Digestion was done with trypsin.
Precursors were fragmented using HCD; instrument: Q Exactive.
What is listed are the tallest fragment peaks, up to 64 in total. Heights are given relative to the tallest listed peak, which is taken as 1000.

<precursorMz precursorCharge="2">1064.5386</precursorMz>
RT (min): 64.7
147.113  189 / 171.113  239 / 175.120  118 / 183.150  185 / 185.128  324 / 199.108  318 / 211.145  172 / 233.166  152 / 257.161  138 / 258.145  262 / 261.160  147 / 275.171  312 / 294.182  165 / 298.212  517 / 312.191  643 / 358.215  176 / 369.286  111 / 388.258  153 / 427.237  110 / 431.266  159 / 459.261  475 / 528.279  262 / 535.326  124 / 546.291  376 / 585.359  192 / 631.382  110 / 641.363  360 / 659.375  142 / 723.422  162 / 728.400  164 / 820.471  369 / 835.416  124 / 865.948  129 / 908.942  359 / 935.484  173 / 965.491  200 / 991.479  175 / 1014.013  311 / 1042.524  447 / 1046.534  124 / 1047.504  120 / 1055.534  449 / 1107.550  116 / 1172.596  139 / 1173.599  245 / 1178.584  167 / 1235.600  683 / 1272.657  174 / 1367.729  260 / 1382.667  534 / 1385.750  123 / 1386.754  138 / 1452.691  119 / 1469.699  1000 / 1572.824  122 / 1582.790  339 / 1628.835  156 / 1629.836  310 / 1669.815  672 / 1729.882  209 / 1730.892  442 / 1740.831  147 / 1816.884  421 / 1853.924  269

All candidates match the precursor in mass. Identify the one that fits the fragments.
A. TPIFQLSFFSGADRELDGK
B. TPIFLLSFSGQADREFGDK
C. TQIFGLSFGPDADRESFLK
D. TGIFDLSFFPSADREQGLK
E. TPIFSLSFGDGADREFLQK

E

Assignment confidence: 99%
Peaks accounted for: 147.11: y1+ | 171.11: a2+ | 183.15: internal PI-CO | 199.11: b2+ | 211.15: internal PI | 233.17: internal IF-CO | 257.16: y2-H2O+ | 258.15: y2-NH3+ | 261.16: internal IF | 275.17: y2+ | 294.18: b3-H2O+ | 312.19: b3+ | 358.22: internal PIF | 388.26: y3+ | 431.27: a4+ | 459.26: b4+ | 528.28: b5-H2O+ | 535.33: y4+ | 546.29: b5+ | 631.38: a6+ | 641.36: b6-H2O+ | 659.38: b6+ | 728.40: b7-H2O+ | 820.47: y6+ | 835.42: y15++ | 908.94: y16++ | 935.48: y7+ | 965.49: y17++ | 991.48: b18++ | 1014.01: y18++ | 1046.53: y9-NH3+ | 1047.50: b10-H2O+ | 1055.53: parent-H2O++ | 1178.58: y10+ | 1235.60: y11+ | 1382.67: y12+ | 1452.69: y13-NH3+ | 1469.70: y13+ | 1582.79: y14+ | 1669.82: y15+ | 1740.83: b16+ | 1816.88: y16+ | 1853.92: b17+